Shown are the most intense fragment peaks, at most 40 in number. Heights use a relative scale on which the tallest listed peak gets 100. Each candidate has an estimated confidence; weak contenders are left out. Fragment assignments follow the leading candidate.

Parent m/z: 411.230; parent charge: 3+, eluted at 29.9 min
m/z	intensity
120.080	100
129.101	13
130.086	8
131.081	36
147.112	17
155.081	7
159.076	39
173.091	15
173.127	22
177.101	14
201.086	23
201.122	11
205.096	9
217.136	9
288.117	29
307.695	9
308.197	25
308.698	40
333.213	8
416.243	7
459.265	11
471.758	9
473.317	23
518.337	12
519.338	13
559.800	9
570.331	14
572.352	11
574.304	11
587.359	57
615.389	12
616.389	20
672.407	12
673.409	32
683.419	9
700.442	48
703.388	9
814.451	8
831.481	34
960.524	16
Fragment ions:
147.112 → y1 +K
473.317 → y4 +GIR
587.359 → y5 +N
700.442 → y6 +L
831.481 → y7 +M
416.243 → y7^2
960.524 → y8 +E
559.800 → y10^2 +SA
201.122 → b2 +LS
129.101 → y1-H2O
130.086 → y1-NH3
570.331 → y5-NH3
683.419 → y6-NH3
814.451 → y7-NH3
471.758 → y8-H2O^2
173.127 → a2
288.117 → internal SAE
Putative IDs:
  LSAEMLNGIRK	confident
Modifications: none; Chemical formula: C52H94N16O16S; Monoisotopic mass: 1230.6754 Da; Explained intensity: 41%; Precursor neutral mass: 1230.668 Da; Residues the ladder does not order: G8-R10

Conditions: Protein digestion was performed with trypsin. Recorded with HCD fragmentation (instrument: Orbitrap Exploris 480).